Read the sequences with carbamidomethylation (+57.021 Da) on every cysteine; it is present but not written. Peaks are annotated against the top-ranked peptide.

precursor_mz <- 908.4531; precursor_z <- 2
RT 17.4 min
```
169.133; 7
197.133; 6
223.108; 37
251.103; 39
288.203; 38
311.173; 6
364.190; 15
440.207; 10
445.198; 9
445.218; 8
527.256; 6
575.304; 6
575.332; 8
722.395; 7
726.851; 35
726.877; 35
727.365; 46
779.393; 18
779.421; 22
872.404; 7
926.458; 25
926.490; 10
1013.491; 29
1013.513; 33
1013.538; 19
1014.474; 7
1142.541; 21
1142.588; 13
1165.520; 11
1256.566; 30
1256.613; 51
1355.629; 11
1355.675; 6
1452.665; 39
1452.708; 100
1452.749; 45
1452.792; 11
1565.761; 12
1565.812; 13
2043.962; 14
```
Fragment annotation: {"1452.708": "y13", "1256.613": "y11", "251.103": "b2", "288.203": "y2", "223.108": "a2", "726.851": "y13++", "1013.513": "y9", "926.458": "y8", "1142.541": "y10", "779.393": "y7", "364.190": "b3", "1565.812": "y14", "872.404": "b8-H2O", "722.395": "y6", "311.173": "int(PVN)", "575.304": "y5", "1355.675": "y12"}
Call: SYLPVNESFGFTADLR, 99%
PTMs: none; Monoisotopic mass: 1814.8839 Da; Cleavages seen: 11 of 15; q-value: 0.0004; Precursor neutral mass: 1814.892 Da

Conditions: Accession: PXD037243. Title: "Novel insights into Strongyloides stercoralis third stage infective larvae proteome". The sample comes from Strongyloides stercoralis. Sample conditions: material: infective third-stage larvae (iL3); time: 3 days agar plate culture; extract: RapiGest SF in TEAB lysate, tryptic digest. Cleaved with trypsin. Spectra were acquired on TripleTOF 5600.